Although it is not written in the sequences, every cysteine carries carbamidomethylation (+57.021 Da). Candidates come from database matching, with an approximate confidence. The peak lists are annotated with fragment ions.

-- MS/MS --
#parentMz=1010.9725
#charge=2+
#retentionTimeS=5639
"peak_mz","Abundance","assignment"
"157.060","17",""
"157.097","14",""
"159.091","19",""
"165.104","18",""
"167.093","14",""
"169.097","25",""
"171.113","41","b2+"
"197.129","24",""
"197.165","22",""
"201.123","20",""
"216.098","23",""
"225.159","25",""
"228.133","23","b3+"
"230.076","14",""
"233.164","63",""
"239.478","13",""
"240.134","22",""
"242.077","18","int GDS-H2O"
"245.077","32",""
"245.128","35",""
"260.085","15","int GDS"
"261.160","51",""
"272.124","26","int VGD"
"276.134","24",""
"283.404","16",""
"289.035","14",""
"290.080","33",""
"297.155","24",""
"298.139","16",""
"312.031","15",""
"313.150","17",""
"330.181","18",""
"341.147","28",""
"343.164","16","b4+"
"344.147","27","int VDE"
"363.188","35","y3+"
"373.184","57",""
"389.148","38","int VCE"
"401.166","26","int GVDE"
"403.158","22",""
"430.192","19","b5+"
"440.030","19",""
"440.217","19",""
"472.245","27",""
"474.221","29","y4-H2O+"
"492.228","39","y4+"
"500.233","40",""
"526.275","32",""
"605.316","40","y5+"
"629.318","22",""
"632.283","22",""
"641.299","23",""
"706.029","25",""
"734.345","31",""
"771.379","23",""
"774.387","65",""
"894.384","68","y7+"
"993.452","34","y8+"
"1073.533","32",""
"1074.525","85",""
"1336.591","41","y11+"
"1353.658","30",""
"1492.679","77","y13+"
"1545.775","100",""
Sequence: AVGDSVGVDEVVCEIETDK
Match probability: 0.99
Monoisotopic mass: 2019.9307 Da
Precursor error: -0.1 ppm
Backbone bonds with an ion: 11 of 18
Observed mass: 2019.930 Da
Order taken from the database: A1-V2, G7-V8, D9-V11, C13-E14, T17-K19

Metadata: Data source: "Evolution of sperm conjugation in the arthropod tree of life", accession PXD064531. Sample conditions: organism: Cuerna striata; material: spermatostyles (pooled from several males); extract: SDS-PAGE gel slice, in-gel tryptic digest; fraction: gel slice 2. Proteins were proteolysed with trypsin. Spectra were acquired on Orbitrap Fusion Lumos.